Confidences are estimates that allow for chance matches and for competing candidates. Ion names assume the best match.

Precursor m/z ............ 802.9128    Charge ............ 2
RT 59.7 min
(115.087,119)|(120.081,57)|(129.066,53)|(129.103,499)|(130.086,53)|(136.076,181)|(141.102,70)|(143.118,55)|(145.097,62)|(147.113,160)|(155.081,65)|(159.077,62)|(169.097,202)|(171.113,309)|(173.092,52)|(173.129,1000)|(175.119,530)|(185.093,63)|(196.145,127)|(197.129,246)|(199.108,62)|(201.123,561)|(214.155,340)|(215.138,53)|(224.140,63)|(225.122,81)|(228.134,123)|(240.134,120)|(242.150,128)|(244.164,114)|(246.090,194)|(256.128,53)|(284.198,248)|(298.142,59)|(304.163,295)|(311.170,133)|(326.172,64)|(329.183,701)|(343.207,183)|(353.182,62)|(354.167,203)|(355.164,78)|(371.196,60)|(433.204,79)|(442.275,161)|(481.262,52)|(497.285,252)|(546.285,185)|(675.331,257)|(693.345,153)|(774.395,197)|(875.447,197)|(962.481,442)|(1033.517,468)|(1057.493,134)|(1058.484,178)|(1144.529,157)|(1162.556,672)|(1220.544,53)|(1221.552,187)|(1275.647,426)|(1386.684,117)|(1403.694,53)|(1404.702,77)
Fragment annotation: y1 175.119 | y2 304.163 | y3 433.204 | y4 546.285 | y5 675.331 | y6 774.395 | y7 875.447 | y8 962.481 | y9 1033.517 | y10 1162.556 | y11 1275.647 | y12 1403.694 | b2 201.123 | b3 329.183 | y12-NH3 1386.684 | y12-H2O^2 693.345 | b3-H2O 311.170 | a2 173.129 | internal-AS 159.077 | internal-QI-CO 214.155 | internal-VQ 228.134 | internal-QI 242.150 | y12+i 1404.702
Suggested sequence: TVQIEASTVEIEER picked at isotope +1
Probability: 0.90
Chemical formula: C67H114N18O27 | Observed mass: 1603.811 Da (M+1 peak) | Stretches of unproven order: T1-V2

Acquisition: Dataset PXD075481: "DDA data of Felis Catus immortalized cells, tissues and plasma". Sample organism: Felis catus. Proteins were digested with trypsin. The peptide ions were fragmented by HCD; the mass spectrometer was Q Exactive HF.